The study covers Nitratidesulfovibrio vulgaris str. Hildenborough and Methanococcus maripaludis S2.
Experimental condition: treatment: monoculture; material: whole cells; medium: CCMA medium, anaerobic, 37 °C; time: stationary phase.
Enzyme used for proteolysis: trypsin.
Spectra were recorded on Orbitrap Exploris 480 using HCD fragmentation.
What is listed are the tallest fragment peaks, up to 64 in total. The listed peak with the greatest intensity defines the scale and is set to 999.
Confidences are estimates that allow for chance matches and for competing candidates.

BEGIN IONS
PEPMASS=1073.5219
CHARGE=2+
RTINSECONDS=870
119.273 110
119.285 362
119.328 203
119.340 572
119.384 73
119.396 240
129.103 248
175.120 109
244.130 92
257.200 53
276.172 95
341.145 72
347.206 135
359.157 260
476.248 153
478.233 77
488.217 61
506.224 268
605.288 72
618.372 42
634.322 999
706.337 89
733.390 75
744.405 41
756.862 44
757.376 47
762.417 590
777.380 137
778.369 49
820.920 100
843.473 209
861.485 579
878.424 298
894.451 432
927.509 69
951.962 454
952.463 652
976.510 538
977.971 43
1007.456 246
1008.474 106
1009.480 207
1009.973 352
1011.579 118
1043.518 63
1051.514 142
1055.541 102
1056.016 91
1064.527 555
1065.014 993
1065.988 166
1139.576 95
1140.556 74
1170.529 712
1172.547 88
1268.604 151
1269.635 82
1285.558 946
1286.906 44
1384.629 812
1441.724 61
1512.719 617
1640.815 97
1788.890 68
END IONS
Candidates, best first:
* KDDFKKVDYETATEETAR, 0.99
Modifications: none
Precursor error: +3.1 ppm
Explained intensity: 77%
Bond coverage: 16 of 17
Protein: Tungsten-containing formylmethanofuran dehydrogenase 2 subunit B (fwdB, Q6LWL8)
Location: 61-78
Species: Methanococcus maripaludis
Matched peaks: b5 = 634.322 | parent-NH3++ = 1065.014 | y11 = 1285.558 | y12 = 1384.629 | y10 = 1170.529 | y16++ isotope = 952.463 | y13 = 1512.719 | b6 = 762.417 | b7 = 861.485 | parent-H2O++ = 1064.527 | b8 = 976.510 | y16++ = 951.962 | y15++ = 894.451 | y8 = 878.424 | b4 = 506.224 | b3 = 359.157 | y9 = 1007.456 | b7-H2O = 843.473 | y17++ = 1009.480 | y4 = 476.248 | b10 = 1268.604 | y7 = 777.380 | y3 = 347.206 | y1 = 175.120 | y14++ = 820.920 | y14 = 1640.815 | b9 = 1139.576 | int(FK) = 276.172 | b2 = 244.130 | y6 = 706.337 | a4 = 478.233 | y5 = 605.288 | b3-H2O = 341.145 | b4-H2O = 488.217 | int(KK) = 257.200 | y13++ = 756.862 | b6-H2O = 744.405